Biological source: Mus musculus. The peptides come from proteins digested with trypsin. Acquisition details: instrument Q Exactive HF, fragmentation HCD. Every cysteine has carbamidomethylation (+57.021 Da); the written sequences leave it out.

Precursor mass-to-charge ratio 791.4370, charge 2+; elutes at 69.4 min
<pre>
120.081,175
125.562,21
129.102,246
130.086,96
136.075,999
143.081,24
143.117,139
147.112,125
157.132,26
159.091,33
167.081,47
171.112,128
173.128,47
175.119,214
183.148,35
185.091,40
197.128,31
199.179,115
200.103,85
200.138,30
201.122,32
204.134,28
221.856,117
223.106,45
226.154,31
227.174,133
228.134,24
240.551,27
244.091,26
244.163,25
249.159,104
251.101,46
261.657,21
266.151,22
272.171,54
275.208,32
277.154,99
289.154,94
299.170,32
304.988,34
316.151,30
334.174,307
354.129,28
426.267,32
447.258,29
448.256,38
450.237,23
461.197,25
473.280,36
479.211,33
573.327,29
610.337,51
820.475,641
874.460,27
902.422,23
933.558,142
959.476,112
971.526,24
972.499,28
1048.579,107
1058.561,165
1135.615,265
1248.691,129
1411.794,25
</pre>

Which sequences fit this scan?
GLYLSDIPIHNALR
Confidence: very high, 99%

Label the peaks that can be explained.
- Y immonium, 136.075
- a2, 143.117
- b2, 171.112
- int. LS-CO, 173.128
- y1, 175.119
- int. LS, 201.122
- int. LY-CO, 249.159
- int. LY, 277.154
- int. NAL, 299.170
- int. LSD, 316.151
- b3, 334.174
- b4, 447.258
- y4, 473.280
- int. YLSD, 479.211
- y5, 610.337
- y7, 820.475
- y8, 933.558
- y9, 1048.579
- y10, 1135.615
- y11, 1248.691

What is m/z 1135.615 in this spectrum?
Assignment for m/z 1135.615: y10, i.e. the last 10 residues (SDIPIHNALR), charge 1+.